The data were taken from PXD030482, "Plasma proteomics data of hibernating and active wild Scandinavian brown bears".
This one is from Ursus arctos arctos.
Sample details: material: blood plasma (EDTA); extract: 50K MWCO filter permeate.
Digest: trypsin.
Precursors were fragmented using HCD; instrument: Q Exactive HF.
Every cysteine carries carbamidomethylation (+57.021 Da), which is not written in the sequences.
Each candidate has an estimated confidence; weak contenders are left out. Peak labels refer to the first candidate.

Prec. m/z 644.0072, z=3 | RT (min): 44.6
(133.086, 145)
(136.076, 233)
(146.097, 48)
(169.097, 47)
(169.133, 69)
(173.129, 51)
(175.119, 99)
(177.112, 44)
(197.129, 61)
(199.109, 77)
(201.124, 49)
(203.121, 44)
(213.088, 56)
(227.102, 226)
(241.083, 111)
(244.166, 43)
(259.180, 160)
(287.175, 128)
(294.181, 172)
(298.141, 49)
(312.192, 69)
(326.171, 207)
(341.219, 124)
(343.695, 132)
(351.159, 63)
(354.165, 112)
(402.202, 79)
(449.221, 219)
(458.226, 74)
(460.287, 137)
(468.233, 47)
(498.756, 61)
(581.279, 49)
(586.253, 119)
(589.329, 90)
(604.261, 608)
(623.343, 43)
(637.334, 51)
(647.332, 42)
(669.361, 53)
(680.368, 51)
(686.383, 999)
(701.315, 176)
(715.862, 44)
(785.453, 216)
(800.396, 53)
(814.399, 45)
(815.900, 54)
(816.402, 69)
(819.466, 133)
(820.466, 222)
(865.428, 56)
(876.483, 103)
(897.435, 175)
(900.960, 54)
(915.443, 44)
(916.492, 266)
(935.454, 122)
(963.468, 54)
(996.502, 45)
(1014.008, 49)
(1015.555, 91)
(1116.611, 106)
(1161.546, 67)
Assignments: 175.12: y1, 460.29: y4, 589.33: y5, 686.38: y6, 343.70: y6^2, 785.45: y7, 916.49: y8, 1015.56: y9, 1116.61: y10, 287.18: b2, 402.20: b3, 604.26: b5, 701.32: b6, 814.40: b7, 915.44: b8, 669.36: y6-17, 586.25: b5-18, 897.44: b8-18, 996.50: b9-18, 259.18: a2, 169.13: int. VP-28, 173.13: int. TV-28, 197.13: int. VP, 199.11: int. PE-28, 201.12: int. TV, 213.09: int. DP, 227.10: int. PE, 294.18: int. PIT-18, 312.19: int. PIT, 326.17: int. DPI
Rank 1: [Delta:H(2)C(2)]-LFDSDPITVMVPEVVSR
P(correct): 0.85
PTMs: an acetaldehyde adduct on the N-terminus; Theoretical neutral mass: 1928.9918 Da; Error: +4.2 ppm; Share of listed intensity explained: 63%; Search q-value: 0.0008; Measured neutral mass: 1929.000 Da; Residues whose order the peaks leave open: L1-F2, S4-D5, V14-S16